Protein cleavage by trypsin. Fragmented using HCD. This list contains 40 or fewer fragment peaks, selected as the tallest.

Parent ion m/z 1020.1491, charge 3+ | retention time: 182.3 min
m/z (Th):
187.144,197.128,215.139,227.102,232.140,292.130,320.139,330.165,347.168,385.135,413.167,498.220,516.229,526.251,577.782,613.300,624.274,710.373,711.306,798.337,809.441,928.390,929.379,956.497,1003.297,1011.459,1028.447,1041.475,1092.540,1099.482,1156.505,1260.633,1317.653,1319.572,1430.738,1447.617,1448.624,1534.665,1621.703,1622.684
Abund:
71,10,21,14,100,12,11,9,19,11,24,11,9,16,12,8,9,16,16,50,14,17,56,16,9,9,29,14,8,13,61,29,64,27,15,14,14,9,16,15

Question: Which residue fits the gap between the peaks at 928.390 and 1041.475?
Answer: With a residue mass of 113.084, leucine or isoleucine (L/I) matches the gap of 113.085.

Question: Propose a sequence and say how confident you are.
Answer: TIDDAPEGELLAVLSSGAYGAVMSSNYN[+0.9840]GR, probability 99%

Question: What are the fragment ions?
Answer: 232.140 (y2), 347.168 (y3), 624.274 (y5), 711.306 (y6), 798.337 (y7), 929.379 (y8), 1028.447 (y9), 1099.482 (y10), 1156.505 (y11), 1319.572 (y12), 1447.617 (y14), 1534.665 (y15), 1621.703 (y16), 215.139 (b2), 330.165 (b3), 516.229 (b5), 928.390 (b9), 1041.475 (b10), 197.128 (b2-H2O), 498.220 (b5-H2O), 187.144 (a2), 227.102 (internal-PE), 292.130 (internal-GAY), 413.167 (internal-DAPE), 526.251 (internal-PEGEL), 1448.624 (y14 isotope)

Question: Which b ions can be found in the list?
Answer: b2, b3, b5, b9 and b10.

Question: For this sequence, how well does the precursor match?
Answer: Theoretical m/z 1020.1485; mass error +0.6 ppm.